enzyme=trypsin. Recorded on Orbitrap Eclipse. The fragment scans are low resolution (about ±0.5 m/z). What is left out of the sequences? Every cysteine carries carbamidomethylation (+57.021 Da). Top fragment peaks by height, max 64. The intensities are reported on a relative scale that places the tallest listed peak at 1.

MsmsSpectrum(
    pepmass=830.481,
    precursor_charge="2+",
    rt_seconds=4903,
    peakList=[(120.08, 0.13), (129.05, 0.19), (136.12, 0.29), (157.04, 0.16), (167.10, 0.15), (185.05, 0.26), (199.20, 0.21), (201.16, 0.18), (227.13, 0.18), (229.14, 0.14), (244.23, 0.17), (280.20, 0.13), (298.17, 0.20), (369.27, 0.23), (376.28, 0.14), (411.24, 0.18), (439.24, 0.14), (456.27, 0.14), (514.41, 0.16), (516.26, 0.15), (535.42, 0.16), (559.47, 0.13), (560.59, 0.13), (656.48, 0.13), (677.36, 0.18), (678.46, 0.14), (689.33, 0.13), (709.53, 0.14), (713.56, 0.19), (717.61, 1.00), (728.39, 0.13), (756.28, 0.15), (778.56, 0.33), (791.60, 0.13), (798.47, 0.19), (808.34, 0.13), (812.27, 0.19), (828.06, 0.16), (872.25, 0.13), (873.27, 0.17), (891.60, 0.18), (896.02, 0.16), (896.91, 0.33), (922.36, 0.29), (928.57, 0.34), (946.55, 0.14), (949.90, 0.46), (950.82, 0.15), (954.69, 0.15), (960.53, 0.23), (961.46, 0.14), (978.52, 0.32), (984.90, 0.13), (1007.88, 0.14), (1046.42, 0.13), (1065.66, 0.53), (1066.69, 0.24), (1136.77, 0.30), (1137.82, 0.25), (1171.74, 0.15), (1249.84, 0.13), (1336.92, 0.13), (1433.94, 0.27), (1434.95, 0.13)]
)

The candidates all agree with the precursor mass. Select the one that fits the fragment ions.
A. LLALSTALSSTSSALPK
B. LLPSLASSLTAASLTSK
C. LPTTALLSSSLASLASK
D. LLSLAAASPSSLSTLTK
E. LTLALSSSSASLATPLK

B - LLPSLASSLTAASLTSK.

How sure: near certain, 99%
Annotated peaks: 717.61 [y15²⁺], 1065.66 [y11], 778.56 [y8], 978.52 [y10], 1136.77 [y12], 1433.94 [y15], 1137.82 [y12 isotope], 1066.69 [y11 isotope], 960.53 [y10-H2O], 199.20 [a2], 411.24 [b4], 677.36 [y7], 227.13 [b2], 891.60 [y9], 535.42 [y5], 961.46 [y10-H2O isotope], 1249.84 [y13], 1434.95 [y15 isotope], 1336.92 [y14]